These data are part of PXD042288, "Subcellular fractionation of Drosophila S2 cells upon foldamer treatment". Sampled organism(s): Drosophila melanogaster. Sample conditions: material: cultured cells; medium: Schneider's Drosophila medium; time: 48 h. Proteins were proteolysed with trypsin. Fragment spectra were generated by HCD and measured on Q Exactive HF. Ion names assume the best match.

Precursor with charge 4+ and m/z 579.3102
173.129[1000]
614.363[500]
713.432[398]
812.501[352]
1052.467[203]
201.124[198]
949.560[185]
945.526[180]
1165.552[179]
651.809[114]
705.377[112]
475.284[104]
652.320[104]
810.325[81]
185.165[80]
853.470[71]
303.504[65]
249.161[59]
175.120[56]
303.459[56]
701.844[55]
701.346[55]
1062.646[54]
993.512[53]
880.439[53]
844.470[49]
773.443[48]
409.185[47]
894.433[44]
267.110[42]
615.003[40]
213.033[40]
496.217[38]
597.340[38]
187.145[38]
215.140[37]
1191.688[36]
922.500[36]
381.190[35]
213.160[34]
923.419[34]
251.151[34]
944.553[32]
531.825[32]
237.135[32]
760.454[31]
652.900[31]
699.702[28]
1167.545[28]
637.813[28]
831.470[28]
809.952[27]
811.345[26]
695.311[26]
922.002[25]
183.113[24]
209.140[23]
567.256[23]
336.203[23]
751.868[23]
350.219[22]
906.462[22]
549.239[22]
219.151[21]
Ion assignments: y1 +R = 175.120, y5 = 614.363, y6 +V = 713.432, y7 +V = 812.501, y8 +H = 949.560, y8++ = 475.284, y9 +I = 1062.646, y9++ = 531.825, y10 +E = 1191.688, y14++ = 809.952, y15++ +S = 853.470, y16++ +H = 922.002, y16+++ = 615.003, y19+++ +AAE = 705.377, b2 +TV = 201.124, b14++ = 751.868, y5-NH3 = 597.340, y15-H2O++ = 844.470, b2-H2O = 183.113, a2 = 173.129, int. TL-CO = 187.145, int. HV-CO = 209.140, int. TL = 215.140, int. HV = 237.135, int. IH = 251.151, int. EH = 267.110, int. HVV = 336.203, int. IHV = 350.219, int. AAEH = 409.185, y16++ iso1 = 922.500
What it could be:
1. TVAAEHSAQDLEIHVVPTLQR, probability 99%
Modified residues: none | Elemental formula: C100H164N30O33 | Precursor mass error: +1.7 ppm | Bond coverage: 11 of 20 | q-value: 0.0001 | Protein match: Serine/threonine-protein phosphatase PP2A 65 kDa regulatory subunit (Pp2A-29B, P36179) | Residues: 116-136 | Organism: Drosophila melanogaster | Precursor neutral mass: 2313.212 Da